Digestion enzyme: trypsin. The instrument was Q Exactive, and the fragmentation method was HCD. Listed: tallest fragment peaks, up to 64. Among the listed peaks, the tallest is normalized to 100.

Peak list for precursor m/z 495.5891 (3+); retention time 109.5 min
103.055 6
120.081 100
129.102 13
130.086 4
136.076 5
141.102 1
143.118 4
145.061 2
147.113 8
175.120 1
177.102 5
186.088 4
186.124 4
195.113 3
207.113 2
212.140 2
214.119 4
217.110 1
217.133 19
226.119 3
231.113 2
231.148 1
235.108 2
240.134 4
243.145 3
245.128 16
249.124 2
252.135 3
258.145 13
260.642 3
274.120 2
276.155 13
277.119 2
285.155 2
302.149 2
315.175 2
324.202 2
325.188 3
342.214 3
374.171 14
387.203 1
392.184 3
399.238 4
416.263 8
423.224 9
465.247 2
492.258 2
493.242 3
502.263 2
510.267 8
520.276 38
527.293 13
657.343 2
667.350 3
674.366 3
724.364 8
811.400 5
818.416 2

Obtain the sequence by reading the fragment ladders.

Precursor at m/z 495.5891 and 3+, hence neutral mass 1483.745 Da.

The y series is read from the C-terminus and starts from water plus a proton (19.018):
y1 147.113: +128.095 = K
y2 276.155: +129.042 = E
y3 423.224: +147.069 = F
y4 520.276: +97.052 = P
y5 667.350: +147.074 = F
y6 724.364: +57.014 = G
y7 811.400: +87.036 = S
What is left from the last y ion to MH+: 673.35 = an unassigned stretch

Take a proton (1.007) as the start and read the b series from the N-terminus:
b2 243.145: +242.138 = possibly E + L/I, or K + N
b3 342.214: +99.069 = V
b4 399.238: +57.024 = G
b5 527.293: +128.055 = Q
b6 674.366: +147.073 = F
b8 818.416: +144.050 = possibly G + S

Sequence with mass gaps: [gap 242.138]VGQFSGFPFEK.

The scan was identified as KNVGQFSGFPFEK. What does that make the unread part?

The gap of 242.138 is KN, calculated 242.138.
Total: 1483.746 Da calculated, 1483.745 Da from the precursor.

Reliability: 0.99
Fragment assignments:
120.081	imm F
129.102	y1-H2O
130.086	y1-NH3
145.061	int. SG
147.113	y1
186.088	int. GQ
186.124	int. NV-CO
207.113	int. FS-CO
214.119	int. NV
217.133	int. FP-CO
226.119	b2-NH3
235.108	int. FS
243.145	b2
245.128	int. FP
249.124	int. FE-CO
258.145	y2-H2O
260.642	y4++
276.155	y2
277.119	int. FE
285.155	int. VGQ
302.149	int. GFP
324.202	b3-H2O
325.188	b3-NH3
342.214	b3
374.171	int. PFE
399.238	b4
423.224	y3
502.263	y4-H2O
510.267	b5-NH3
520.276	y4
527.293	b5
667.350	y5
674.366	b6
724.364	y6
811.400	y7
818.416	b8